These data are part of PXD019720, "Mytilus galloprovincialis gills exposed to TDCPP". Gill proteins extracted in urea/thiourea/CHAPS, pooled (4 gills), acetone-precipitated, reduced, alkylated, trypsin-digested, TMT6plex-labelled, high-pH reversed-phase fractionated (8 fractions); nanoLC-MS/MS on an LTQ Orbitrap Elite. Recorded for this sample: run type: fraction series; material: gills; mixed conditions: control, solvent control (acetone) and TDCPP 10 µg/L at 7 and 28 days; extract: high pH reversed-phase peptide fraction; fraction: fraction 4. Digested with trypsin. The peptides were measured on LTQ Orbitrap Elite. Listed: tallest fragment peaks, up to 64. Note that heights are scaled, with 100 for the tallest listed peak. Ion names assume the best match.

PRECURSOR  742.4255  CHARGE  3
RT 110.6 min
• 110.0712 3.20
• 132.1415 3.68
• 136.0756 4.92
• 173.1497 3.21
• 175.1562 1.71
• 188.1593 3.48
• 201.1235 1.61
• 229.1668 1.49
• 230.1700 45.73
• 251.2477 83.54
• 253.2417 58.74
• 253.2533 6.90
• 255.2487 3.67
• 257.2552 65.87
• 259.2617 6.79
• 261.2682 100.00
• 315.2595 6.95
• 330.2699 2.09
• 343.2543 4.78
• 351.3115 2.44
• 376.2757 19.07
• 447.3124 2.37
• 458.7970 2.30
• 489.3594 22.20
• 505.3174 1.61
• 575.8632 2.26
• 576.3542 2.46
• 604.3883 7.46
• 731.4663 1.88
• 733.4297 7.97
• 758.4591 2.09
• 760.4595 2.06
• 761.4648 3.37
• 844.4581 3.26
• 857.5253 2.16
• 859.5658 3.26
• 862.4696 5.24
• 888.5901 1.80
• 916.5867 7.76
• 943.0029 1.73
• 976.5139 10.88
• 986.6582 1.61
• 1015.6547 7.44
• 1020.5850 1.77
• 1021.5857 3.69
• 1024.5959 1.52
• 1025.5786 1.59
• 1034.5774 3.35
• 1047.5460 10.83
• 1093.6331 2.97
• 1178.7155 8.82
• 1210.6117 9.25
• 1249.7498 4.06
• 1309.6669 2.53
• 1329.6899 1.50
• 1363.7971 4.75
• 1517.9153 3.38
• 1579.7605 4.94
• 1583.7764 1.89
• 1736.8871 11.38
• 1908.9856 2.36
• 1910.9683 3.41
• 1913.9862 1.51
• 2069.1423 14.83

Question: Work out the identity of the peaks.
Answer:
Y immonium 136.0756
whole tag 230.1700
a1 315.2595
b1 343.2543
y1 376.2757
b4(2+) 458.7970
y2 489.3594
y3 604.3883
y4 733.4297
y5-H2O 844.4581
y5 862.4696
a4 888.5901
b4 916.5867
y6 976.5139
b5 1015.6547
y7 1047.5460
b6 1178.7155
y8 1210.6117
b7 1249.7498
b8 1363.7971

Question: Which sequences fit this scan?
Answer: (tmt)-ISK(tmt)EVYANEEDLK(tmt)
Certainty: high

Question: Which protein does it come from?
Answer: Microsomal glutathione S-transferase 1 (MGAL_10B030727, A0A8B6GIY6), residues 41 to 53.